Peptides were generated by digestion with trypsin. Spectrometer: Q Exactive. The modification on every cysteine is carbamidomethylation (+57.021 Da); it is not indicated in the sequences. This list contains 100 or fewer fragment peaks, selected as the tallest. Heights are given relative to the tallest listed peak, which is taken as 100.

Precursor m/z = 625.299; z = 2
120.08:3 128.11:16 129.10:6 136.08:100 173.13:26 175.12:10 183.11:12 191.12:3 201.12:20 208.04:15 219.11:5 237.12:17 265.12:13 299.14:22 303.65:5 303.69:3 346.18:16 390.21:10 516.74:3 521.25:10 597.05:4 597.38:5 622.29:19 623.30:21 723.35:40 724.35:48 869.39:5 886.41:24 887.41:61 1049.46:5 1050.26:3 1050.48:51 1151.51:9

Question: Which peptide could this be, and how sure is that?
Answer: VTYYTTMSGAR
Chance of being right: 99%
Other contenders: none in contention

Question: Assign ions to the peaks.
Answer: {"136.08": "Y immonium", "173.13": "a2", "175.12": "y1", "183.11": "b2-H2O", "201.12": "b2", "237.12": "internal TY-CO", "265.12": "internal TY", "346.18": "b3-H2O", "390.21": "y4", "516.74": "y9-NH3++", "521.25": "y5", "622.29": "y6", "723.35": "y7", "869.39": "y8-NH3", "886.41": "y8", "1049.46": "y9"}